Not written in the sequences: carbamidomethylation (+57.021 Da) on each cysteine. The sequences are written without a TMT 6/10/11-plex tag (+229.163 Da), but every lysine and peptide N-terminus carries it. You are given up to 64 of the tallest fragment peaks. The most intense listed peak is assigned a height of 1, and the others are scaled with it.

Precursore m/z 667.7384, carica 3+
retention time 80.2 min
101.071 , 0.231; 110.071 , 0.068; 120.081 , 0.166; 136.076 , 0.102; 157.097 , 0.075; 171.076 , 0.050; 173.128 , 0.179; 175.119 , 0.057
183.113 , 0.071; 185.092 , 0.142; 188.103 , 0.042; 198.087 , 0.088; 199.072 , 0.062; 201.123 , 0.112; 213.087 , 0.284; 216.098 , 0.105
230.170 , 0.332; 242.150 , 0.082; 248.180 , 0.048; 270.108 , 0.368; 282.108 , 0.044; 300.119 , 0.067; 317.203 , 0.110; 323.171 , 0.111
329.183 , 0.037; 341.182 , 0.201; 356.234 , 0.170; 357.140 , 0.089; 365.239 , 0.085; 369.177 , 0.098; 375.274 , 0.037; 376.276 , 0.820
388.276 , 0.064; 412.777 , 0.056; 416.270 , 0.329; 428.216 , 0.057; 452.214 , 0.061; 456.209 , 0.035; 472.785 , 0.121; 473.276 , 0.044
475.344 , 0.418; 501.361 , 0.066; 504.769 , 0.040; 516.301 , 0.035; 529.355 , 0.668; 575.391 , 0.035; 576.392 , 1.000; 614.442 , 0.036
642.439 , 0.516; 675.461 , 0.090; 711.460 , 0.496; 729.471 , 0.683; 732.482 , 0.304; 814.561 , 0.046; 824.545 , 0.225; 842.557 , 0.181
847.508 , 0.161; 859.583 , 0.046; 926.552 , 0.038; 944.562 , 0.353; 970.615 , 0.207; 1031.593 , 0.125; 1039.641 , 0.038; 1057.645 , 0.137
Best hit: SVIISIQSPDGVTVK (near certain, 99%)
Chemical formula: C84[13C]8H159N19[15N]2O27
Calculated monoisotopic mass: 2000.1923 Da
Error: +0.5 ppm
Explained intensity: 86%
Bonds covered: 14 of 14
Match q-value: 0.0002
Explained peaks: 376.276: y1+; 475.344: y2+; 576.392: y3+; 675.461: y4+; 732.482: y5+; 847.508: y6+; 944.562: y7+; 472.785: y7++; 1031.593: y8+; 516.301: y8++; 317.203: b1+; 416.270: b2+; 529.355: b3+; 642.439: b4+; 729.471: b5+; 842.557: b6+; 970.615: b7+; 1057.645: b8+; 926.552: y7-H2O+; 711.460: b5-H2O+; 824.545: b6-H2O+; 1039.641: b8-H2O+; 388.276: a2+; 501.361: a3+; 614.442: a4+; 814.561: a6+; 157.097: int(GV); 173.128: int(IS-CO); 183.113: int(IS-H2O); 185.092: int(SP); 188.103: int(QS-CO); 198.087: int(QS-H2O); 201.123: int(IS); 213.087: int(PD); 216.098: int(QS); 242.150: int(IQ); 270.108: int(PDG); 282.108: int(SPD-H2O); 300.119: int(SPD); 329.183: int(SIQ); 357.140: int(SPDG); 369.177: int(PDGV); 101.071: Imm-Q; 230.170: cleaved tag

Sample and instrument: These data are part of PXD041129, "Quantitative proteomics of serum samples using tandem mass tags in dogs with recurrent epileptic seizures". The sample material stems from Canis lupus. Conditions of this sample: material: serum. Proteins were subjected to digestion with trypsin. Measured on Q Exactive.